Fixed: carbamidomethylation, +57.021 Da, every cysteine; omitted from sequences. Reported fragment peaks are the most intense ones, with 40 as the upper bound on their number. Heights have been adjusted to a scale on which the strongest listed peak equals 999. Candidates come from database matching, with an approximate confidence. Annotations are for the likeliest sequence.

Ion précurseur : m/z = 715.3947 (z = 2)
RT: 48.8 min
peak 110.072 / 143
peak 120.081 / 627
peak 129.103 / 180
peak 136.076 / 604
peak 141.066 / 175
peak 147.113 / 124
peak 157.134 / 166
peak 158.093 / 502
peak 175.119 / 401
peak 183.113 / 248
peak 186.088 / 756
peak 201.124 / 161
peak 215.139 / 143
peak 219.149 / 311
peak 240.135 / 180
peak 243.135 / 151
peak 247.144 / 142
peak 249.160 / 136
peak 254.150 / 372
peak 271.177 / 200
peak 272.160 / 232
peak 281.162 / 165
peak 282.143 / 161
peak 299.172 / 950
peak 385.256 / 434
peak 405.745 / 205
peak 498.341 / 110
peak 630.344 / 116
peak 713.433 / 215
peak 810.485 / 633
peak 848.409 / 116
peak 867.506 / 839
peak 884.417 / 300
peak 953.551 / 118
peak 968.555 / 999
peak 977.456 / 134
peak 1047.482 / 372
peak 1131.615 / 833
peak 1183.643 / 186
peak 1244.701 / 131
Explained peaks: y1 +R at 175.119, y7 at 713.433, y8 +P at 810.485, y8(2+) at 405.745, y9 +G at 867.506, y10 +T at 968.555, y11 +Y at 1131.615, y12 +L at 1244.701, b2 +NA at 186.088, b3 +L at 299.172, b3-H2O at 281.162, b3-NH3 at 282.143, a2 at 158.093, a3 at 271.177, LS-H2O internal at 183.113, LS internal at 201.124, SLA-H2O internal at 254.150, SLA internal at 272.160, Imm-Y at 136.076
Candidate: NALYTGPPGLSLAR, 0.99
Modified residues: none | Chemical formula: C64H104N18O19 | Theoretical neutral mass: 1428.7725 Da | Error: +1.6 ppm | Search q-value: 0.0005 | Order taken from the database: N1-A2, P8-A13

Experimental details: The peptides come from proteins digested with trypsin. The peptide ions were fragmented by HCD.